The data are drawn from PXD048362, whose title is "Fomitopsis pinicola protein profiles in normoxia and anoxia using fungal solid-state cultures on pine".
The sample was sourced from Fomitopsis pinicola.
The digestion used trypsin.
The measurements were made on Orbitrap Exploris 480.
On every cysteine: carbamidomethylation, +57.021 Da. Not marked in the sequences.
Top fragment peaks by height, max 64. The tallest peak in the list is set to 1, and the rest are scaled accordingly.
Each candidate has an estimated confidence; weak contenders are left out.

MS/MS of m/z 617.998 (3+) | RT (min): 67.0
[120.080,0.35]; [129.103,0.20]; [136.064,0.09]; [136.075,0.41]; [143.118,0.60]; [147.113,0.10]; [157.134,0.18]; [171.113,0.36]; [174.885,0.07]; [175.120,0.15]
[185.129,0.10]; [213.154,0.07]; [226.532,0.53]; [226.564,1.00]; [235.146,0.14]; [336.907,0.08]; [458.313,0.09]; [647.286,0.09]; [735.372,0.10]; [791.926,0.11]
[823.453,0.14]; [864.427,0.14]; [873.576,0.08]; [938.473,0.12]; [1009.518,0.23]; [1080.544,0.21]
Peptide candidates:
* AVLAVNGFAADGNMFVKK, 0.90
PTMs: none; Monoisotopic mass: 1850.9713 Da; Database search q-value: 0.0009
Peaks accounted for: 120.080 immonium F | 129.103 y1-H2O | 143.118 a2 | 147.113 y1 | 171.113 b2 | 823.453 y7 | 938.473 y8 | 1009.518 y9 | 1080.544 y10